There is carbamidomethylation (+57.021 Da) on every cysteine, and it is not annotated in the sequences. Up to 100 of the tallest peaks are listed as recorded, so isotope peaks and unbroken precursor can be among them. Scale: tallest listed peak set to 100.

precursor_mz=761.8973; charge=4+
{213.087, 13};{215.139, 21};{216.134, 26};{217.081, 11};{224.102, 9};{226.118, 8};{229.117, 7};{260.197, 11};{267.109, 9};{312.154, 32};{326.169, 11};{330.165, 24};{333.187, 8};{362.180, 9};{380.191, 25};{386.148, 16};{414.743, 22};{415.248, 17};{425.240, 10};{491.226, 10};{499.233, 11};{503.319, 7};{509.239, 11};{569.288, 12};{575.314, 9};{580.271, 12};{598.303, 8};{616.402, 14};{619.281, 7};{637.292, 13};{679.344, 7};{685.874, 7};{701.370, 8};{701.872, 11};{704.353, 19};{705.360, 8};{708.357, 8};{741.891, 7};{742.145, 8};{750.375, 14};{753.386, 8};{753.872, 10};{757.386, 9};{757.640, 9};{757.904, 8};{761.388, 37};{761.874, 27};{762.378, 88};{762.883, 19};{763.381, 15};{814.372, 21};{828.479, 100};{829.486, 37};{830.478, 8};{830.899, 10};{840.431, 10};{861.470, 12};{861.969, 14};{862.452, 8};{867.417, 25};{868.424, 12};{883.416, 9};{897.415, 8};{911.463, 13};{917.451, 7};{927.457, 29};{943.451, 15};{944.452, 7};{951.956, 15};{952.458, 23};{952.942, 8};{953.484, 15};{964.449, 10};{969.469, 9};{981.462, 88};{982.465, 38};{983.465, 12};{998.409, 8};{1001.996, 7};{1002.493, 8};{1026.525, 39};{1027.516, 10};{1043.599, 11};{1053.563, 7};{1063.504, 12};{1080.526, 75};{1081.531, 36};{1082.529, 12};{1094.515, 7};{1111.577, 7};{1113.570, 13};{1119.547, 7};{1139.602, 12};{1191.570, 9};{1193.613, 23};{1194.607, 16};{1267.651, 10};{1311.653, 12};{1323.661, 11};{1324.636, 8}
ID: ELHEQLM(ox)AQQVHVDLDVSKPDLTAALK - 99%
PTMs: oxidation on M7; Molecular formula: C132H218N36O44S; Monoisotopic mass: 3043.5648 Da; Matched intensity: 32%; Cleavages seen: 13 of 26; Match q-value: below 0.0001; Protein: Glial fibrillary acidic protein (gfap, Q58EE9); Position in protein: 222-248; Protein's organism: Danio rerio; Neutral mass: 3043.560 Da
Fragment ions:
a2	215.139
y2	260.197
int(DLT-H2O)	312.154
int(PDL)	326.169
int(DLT)	330.165
b3-H2O	362.180
b3	380.191
y8^2+	414.743
y8^2+ isotope	415.248
b4-H2O	491.226
y5	503.319
b4	509.239
int(PDLTAA)	569.288
y6	616.402
b5-H2O	619.281
b5	637.292
y25^4+	701.370
b6	750.375
precursor-H2O^4+	757.386
precursor-NH3^4+	757.640
y8	828.479
y8 isotope	829.486
y16^2+	861.470
y16^2+ isotope	861.969
b7	897.415
b16-NH3^2+	943.451
b16^2+	951.956
b16^2+ isotope	952.458
y10	1043.599
y21-NH3^2+	1139.602

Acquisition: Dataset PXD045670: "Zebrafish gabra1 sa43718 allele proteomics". Origin (species): Danio rerio. The sample: material: whole brain homogenate. The peptides result from digestion with trypsin. Instrument of acquisition: Q Exactive.